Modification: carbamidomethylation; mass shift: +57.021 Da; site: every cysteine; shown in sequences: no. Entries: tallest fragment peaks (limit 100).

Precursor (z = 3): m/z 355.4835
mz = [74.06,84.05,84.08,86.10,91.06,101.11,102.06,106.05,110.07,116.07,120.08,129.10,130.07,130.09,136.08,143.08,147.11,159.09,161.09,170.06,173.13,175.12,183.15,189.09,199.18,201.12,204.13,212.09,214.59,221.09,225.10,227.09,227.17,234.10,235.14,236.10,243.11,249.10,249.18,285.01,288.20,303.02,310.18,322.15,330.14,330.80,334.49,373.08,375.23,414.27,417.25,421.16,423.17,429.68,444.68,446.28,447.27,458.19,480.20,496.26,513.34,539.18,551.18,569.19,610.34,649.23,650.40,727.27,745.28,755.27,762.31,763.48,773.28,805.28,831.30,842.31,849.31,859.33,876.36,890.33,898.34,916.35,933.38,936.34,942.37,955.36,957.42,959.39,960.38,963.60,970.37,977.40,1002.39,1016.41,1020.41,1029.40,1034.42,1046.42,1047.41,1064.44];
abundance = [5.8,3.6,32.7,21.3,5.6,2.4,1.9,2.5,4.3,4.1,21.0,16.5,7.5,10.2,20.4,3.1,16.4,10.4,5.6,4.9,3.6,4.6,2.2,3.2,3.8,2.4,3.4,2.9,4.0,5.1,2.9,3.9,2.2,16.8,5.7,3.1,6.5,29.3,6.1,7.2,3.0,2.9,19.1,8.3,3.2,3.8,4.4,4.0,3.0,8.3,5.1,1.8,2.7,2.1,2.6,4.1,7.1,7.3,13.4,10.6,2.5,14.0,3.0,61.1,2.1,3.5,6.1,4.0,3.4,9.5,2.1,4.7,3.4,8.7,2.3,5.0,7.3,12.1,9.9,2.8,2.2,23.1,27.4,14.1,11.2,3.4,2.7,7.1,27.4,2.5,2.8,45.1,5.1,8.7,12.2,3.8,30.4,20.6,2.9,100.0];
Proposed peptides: {"STNLDWYK with a calcium ion in place of two protons (+37.947 Da); the site is not settled": "90%"}
Measured neutral mass: 1063.429 Da
Ions assigned:
74.06,y1^2+
84.08,imm(K-NH3)
86.10,imm(L/I)
101.11,imm(K)
129.10,y1-H2O
130.09,y1-NH3
136.08,imm(Y)
147.11,y1
159.09,imm(W)
161.09,a2
189.09,b2
310.18,y2
429.68,y6-H2O^2+
480.20,y7-H2O^2+
496.26,y3
551.18,b5-H2O
569.19,b5
649.23,y4
727.27,a6
745.28,y5-NH3
755.27,b6
762.31,y5
859.33,y6-NH3
876.36,y6
959.39,y7-H2O
960.38,y7-NH3
977.40,y7
1064.44,p

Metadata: Species sampled: Arabidopsis thaliana. Cleaved with trypsin. Run on Q Exactive HF. Multiply charged fragments may be listed at their singly charged m/z, since the data were charge-deconvoluted.